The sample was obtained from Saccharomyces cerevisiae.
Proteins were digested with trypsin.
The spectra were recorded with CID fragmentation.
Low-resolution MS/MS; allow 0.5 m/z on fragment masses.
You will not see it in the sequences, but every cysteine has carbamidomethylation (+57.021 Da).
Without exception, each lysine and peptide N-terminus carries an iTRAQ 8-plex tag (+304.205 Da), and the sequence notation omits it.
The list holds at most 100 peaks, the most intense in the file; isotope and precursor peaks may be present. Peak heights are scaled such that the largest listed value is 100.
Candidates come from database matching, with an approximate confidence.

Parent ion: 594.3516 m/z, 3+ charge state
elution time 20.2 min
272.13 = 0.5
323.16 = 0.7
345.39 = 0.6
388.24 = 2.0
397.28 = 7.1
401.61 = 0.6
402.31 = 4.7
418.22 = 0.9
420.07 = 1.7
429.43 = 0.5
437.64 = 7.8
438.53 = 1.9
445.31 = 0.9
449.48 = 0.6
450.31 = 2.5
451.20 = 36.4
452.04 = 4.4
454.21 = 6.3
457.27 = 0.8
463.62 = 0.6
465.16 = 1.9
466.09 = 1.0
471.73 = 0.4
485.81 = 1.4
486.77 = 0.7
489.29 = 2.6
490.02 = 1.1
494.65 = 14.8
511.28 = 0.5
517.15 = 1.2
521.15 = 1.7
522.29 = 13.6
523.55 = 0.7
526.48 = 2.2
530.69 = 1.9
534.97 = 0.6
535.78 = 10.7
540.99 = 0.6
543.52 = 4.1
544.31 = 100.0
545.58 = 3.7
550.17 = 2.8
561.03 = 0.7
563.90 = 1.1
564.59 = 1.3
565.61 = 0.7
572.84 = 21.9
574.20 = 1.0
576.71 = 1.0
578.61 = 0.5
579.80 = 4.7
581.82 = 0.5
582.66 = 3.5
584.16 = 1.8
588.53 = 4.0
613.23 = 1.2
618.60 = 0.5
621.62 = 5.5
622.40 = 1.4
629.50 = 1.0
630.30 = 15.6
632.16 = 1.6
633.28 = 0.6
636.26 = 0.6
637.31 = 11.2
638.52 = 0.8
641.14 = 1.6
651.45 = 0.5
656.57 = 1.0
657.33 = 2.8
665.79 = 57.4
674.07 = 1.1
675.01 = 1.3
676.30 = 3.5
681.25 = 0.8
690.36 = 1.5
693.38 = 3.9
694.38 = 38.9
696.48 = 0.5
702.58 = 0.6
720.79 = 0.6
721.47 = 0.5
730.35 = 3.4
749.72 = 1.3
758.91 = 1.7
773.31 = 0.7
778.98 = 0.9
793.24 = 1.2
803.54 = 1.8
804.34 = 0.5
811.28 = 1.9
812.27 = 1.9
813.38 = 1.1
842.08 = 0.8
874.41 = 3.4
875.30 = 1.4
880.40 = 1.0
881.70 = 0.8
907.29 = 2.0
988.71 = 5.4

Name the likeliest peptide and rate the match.
LASNLANVGDAK [0.99]

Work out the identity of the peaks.
mz,ion
544.31,b8^2
665.79,b11^2
694.38,y4
451.20,y1
572.84,b9^2
630.30,b10^2
494.65,b7^2
522.29,y2
637.31,y3
535.78,b8-18^2 or b8-17^2
437.64,b6^2
397.28,y5^2
454.21,y6^2
452.04,y1 13C
676.30,y4-18
874.41,b6
489.29,b2
875.30,b6 13C

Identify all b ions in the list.
b2, b6, b7, b8, b9, b10 and b11.

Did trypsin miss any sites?
Zero missed sites.

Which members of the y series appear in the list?
y1, y2, y3, y4, y5 and y6.

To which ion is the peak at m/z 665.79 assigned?
Peak m/z 665.79 -> b11^2: the first 11 residues (LASNLANVGDA), charge 2+.